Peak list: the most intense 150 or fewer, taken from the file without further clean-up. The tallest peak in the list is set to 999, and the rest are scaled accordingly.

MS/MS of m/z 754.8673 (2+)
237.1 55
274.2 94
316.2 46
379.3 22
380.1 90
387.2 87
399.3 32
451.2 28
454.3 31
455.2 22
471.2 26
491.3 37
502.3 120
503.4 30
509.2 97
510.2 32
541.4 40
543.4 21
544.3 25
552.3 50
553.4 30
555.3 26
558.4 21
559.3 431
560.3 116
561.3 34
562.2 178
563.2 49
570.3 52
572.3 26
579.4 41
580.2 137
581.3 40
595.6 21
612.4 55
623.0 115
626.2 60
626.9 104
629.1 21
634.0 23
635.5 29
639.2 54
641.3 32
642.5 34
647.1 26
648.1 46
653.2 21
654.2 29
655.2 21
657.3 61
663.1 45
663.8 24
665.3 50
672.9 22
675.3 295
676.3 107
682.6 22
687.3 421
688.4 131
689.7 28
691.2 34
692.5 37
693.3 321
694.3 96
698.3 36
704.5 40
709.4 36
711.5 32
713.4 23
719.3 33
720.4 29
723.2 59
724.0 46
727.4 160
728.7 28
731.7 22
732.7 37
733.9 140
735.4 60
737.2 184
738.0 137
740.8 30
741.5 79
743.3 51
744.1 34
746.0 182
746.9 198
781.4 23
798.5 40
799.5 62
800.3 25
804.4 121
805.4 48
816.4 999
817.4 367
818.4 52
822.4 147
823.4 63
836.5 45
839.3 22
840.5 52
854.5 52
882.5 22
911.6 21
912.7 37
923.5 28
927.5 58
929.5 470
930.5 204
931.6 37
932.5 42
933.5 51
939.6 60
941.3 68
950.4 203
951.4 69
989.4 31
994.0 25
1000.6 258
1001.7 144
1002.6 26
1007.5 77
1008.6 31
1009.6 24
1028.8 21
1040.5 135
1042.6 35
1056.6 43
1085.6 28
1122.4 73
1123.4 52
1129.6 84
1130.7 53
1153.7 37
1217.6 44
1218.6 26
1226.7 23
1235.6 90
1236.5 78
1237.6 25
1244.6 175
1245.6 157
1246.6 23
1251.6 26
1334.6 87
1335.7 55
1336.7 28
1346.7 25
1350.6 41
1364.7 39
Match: TYDEAIEQGDIVR, confident
Chemical formula: C64H101N17O25; Calculated monoisotopic mass: 1507.7155 Da; Error: +3.0 ppm; Explained intensity: 63%; Bonds covered: 11 of 12; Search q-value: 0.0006; Protein's organism: Butyrivibrio fibrisolvens; Order not fixed by the main ion series: T1-Y2
What each peak is: 274.2 = y2, 387.2 = y3, 502.3 = y4, 559.3 = y5, 687.3 = y6, 816.4 = y7, 929.5 = y8, 1000.6 = y9, 1129.6 = y10, 1244.6 = y11, 623.0 = y11 2+, 380.1 = b3, 509.2 = b4, 580.2 = b5, 693.3 = b6, 822.4 = b7, 950.4 = b8, 1007.5 = b9, 1122.4 = b10, 1235.6 = b11, 1334.6 = b12, 491.3 = b4-H2O, 562.2 = b5-H2O, 675.3 = b6-H2O, 804.4 = b7-H2O, 932.5 = b8-H2O, 1217.6 = b11-H2O, 237.1 = a2, 552.3 = a5, 746.0 = prec-H2O 2+, 503.4 = y4 M+1, 510.2 = b4 M+1, 560.3 = y5 M+1, 563.2 = b5-H2O M+1, 581.3 = b5 M+1, 676.3 = b6-H2O M+1, 688.4 = y6 M+1, 694.3 = b6 M+1, 805.4 = b7-H2O M+1, 817.4 = y7 M+1, 823.4 = b7 M+1, 930.5 = y8 M+1, 951.4 = b8 M+1, 1001.7 = y9 M+1, 1008.6 = b9 M+1, 1123.4 = b10 M+1, 1130.7 = y10 M+1, 1236.5 = b11 M+1, 1245.6 = y11 M+1, 1335.7 = b12 M+1

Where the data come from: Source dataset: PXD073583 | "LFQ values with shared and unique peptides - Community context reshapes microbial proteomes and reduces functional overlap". Synthetic consortia of gut-derived bacteria were grown as single cultures, pairwise cultures and four-member communities in YCFA medium with wheat straw fiber or fructose as the carbon source. Proteomes of cell pellets and supernatants were profiled to test how community partners, versus carbon source, shape each species' protein abundance and functional overlap. Enzymatic digestion was performed using trypsin. Fragmentation type: CID. Expect fragment mass errors of up to 0.5 m/z.